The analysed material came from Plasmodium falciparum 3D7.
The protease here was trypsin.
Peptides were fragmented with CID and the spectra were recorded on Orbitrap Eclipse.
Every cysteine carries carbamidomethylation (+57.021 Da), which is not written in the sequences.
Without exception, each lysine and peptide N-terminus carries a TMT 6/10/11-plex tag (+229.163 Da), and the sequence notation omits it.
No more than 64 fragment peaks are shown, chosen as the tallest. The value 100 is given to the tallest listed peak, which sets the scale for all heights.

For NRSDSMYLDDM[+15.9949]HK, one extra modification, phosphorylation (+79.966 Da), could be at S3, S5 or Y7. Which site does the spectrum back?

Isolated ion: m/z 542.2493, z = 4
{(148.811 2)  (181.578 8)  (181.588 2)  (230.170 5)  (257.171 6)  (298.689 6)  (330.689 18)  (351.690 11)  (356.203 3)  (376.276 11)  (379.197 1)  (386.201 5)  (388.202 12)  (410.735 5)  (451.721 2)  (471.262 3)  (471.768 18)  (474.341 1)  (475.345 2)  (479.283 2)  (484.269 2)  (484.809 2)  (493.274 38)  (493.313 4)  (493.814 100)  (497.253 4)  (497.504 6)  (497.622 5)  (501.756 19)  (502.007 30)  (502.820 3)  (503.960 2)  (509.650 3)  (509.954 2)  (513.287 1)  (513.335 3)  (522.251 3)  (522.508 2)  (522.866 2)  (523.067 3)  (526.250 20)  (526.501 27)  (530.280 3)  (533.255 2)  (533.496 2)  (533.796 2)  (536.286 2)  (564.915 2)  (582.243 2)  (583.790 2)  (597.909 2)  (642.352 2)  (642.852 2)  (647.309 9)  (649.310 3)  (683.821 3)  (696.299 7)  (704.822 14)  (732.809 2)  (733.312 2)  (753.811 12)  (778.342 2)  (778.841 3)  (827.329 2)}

S5 fits b4++ at 351.690 and y9++ at 732.809; the alternative, S3, fails to. The modification must be on S5, not on Y7, to fit y7++ at 583.790 and y8++ at 649.310. The site is S5, that is, NRSDS[+79.9663]MYLDDM[+15.9949]HK.

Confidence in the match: high, 99%
Interpreted peaks:
- intact tag, 230.170
- y2++, 257.171
- y3-CH4SO++, 298.689
- y3++, 330.689
- b4++, 351.690
- y4-CH4SO++, 356.203
- y1, 376.276
- y4-H2O++, 379.197
- b5-H3PO4++, 386.201
- y4++, 388.202
- b6-H3PO4++, 451.721
- y2, 513.335
- precursor-CH4SO++++, 526.250
- precursor-CH4SO++++ isotope, 526.501
- b7-H3PO4++, 533.255
- b7++, 582.243
- y7++, 583.790
- b9-H3PO4++, 647.309
- y8++, 649.310
- y9-H3PO4++, 683.821
- b9++, 696.299
- b10-H3PO4++, 704.822
- y9++, 732.809
- y9++ isotope, 733.312
- b10++, 753.811
- b11-H3PO4++, 778.342
- b11-H3PO4++ isotope, 778.841
- b11++, 827.329